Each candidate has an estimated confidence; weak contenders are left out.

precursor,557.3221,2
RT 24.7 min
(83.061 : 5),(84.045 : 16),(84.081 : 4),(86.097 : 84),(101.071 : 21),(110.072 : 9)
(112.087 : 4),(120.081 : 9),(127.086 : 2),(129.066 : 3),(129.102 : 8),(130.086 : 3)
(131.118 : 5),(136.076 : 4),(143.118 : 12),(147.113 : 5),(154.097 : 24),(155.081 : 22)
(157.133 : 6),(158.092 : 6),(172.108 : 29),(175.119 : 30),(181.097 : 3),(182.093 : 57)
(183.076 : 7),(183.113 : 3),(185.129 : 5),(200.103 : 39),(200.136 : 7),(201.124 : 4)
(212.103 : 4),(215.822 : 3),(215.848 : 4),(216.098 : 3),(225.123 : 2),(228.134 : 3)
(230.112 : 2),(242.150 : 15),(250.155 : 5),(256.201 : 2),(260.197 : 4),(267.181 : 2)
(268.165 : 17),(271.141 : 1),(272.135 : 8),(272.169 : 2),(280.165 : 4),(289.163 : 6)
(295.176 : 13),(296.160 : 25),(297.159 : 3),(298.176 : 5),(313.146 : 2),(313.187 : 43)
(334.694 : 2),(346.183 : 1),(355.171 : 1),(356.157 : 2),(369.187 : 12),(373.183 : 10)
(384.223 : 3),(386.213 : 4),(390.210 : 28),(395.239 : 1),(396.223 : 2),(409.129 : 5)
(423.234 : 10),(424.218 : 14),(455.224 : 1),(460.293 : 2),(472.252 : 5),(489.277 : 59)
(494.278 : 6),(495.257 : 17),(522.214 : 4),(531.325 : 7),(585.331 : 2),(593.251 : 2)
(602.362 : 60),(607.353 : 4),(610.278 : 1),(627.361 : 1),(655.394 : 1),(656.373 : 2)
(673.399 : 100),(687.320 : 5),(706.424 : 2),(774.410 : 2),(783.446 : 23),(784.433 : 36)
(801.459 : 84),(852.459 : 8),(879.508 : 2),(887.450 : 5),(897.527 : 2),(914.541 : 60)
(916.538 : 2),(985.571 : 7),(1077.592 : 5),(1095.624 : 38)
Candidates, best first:
  (+57.02)-ALAQALKEGR 45%
Neutral mass: 1112.630 Da
Assigned peaks: 84.045: imm(E-H2O) | 84.081: imm(K-NH3) | 86.097: imm(L/I) | 101.071: a1 | 112.087: imm(R-NH3) | 129.066: b1 | 157.133: int. LA-CO | 158.092: y1-NH3 | 172.108: int. AQ-CO | 175.119: y1 | 185.129: int. LA | 200.103: int. AQ | 242.150: b2 | 271.141: int. AQA | 295.176: b3-H2O | 313.187: b3 | 384.223: int. LAQA | 423.234: b4-H2O | 424.218: b4-NH3 | 472.252: y4-NH3 | 489.277: y4 | 495.257: b5-NH3 | 585.331: y5-NH3 | 602.362: y5 | 607.353: b6-H2O | 655.394: y6-H2O | 656.373: y6-NH3 | 673.399: y6 | 783.446: y7-H2O | 784.433: y7-NH3 | 801.459: y7 | 985.571: y9

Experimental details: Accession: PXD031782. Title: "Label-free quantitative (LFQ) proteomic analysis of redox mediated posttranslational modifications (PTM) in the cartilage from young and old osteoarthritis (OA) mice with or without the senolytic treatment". The sample material stems from Mus musculus. The study asks whether intra-articular senolytic treatment (UBX0101, a p53/MDM2 interaction inhibitor) changes oxidative post-translational modifications (advanced glycation and lipoxidation end products) and protein abundance in knee joint cartilage of young and aged mice with surgically induced osteoarthritis. Young (10 week) and aged (19 month) male mice received anterior cruciate ligament transection and then vehicle or UBX0101 injections, and cartilage proteins were analysed by label-free proteomics. Conditions of this sample: strain: C57BL/6; material: knee joint cartilage; health: osteoarthritis (anterior cruciate ligament transection). Peptides were produced with trypsin as the protease. Measurements were performed with Q Exactive HF as the instrument.